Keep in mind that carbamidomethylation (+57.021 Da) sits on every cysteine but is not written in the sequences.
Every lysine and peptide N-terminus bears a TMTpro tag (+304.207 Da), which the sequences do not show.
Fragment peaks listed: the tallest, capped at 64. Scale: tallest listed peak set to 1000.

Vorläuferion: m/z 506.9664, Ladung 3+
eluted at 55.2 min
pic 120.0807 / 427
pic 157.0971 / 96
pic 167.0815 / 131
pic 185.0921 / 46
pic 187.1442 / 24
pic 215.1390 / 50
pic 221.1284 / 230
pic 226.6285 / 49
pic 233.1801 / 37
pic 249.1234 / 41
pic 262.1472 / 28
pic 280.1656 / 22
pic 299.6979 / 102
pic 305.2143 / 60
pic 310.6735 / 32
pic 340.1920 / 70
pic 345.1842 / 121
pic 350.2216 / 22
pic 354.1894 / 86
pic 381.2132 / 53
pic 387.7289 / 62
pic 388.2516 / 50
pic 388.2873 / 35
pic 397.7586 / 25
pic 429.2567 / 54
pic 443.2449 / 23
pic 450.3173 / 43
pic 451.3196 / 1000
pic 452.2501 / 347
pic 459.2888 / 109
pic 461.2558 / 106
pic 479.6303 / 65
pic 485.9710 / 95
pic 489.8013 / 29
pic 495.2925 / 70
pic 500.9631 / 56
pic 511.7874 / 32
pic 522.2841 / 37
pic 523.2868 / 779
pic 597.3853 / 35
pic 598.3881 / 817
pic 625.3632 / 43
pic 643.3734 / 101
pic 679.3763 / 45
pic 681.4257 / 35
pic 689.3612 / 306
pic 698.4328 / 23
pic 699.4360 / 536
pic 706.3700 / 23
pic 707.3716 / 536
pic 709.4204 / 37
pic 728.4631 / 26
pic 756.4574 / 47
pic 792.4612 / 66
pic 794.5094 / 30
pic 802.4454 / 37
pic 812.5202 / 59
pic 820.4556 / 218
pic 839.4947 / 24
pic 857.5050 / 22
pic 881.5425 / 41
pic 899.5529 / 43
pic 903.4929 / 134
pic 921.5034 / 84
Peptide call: M[+15.9949]APSLTFK
Probability correct: 0.99
Chemical formula: C57[13C]14H117N11[15N]4O18S
Monoisotopic mass: 1517.8773 Da
Precursor mass error: +0.1 ppm
Share of listed intensity explained: 84%
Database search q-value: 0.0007
Protein: Neurofibromin (Nf1, Q04690)
Observed mass: 1517.877 Da
Order taken from the database: none
Peak annotations: y1 (451.3196), y2 (598.3881), y2 2+ (299.6979), y3 (699.4360), y3 2+ (350.2216), y4 (812.5202), y5 (899.5529), b1 (452.2501), b2 (523.2868), b4 (707.3716), b5 (820.4556), b6 (921.5034), y3-H2O (681.4257), y4-H2O (794.5094), y4-H2O 2+ (397.7586), y5-H2O (881.5425), y6-H2O 2+ (489.8013), b2-CH4SO (459.2888), b4-CH4SO (643.3734), b4-H2O (689.3612), b5-CH4SO (756.4574), b5-H2O (802.4454), b6-CH4SO (857.5050), b6-H2O (903.4929), a2 (495.2925), a4 (679.3763), a5 (792.4612), precursor-H2O 3+ (500.9631), PS-CO internal (157.0971), PS-H2O internal (167.0815), PS internal (185.0921), LT-CO internal (187.1442), LT internal (215.1390), TF-CO internal (221.1284), TF internal (249.1234), Imm-F (120.0807), whole tag (305.2143)

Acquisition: The biological material was derived from Mus musculus. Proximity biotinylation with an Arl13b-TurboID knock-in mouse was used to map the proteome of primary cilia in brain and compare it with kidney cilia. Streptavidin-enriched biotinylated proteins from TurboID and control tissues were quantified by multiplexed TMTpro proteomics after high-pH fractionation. Sample conditions: extract: streptavidin-enriched biotinylated proteins; fraction: fraction 11. The peptides come from proteins digested with trypsin. Ion dissociation was performed by HCD.